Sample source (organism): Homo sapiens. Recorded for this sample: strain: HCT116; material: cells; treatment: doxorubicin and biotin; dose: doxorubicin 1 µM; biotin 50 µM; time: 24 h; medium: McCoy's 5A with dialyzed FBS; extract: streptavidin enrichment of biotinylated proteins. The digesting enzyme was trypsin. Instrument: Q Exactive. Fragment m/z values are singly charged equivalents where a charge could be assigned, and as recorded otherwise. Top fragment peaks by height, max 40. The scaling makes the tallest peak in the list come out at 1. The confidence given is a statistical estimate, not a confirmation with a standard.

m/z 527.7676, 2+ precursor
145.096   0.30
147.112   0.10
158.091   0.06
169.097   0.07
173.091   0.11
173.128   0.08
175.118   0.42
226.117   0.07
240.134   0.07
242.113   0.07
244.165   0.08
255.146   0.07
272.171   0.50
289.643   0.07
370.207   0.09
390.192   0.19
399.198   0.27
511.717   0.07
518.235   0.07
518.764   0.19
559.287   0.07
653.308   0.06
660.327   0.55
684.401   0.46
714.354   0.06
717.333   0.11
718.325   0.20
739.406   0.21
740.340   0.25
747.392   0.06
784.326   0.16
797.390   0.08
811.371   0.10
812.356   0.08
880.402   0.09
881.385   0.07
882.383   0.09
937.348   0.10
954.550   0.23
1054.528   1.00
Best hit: SGLHTESAPR
Conf.: confident, 99%
PTMs: none
Formula: C43H71N15O16
Intensity explained: 51%
Protein match: Fatty acid synthase (FASN, P49327)
Taxon: Homo sapiens
Observed mass: 1053.521 Da
Cleavage: one end was not made by the enzyme
Matched peaks:
158.091,y1-NH3
175.118,y1
240.134,b3-H2O
255.146,y2-NH3
272.171,y2
390.192,y7-H2O++
399.198,y7++
518.764,precursor-H2O++
559.287,y5
660.327,y6
797.390,y7
880.402,b9
1054.528,precursor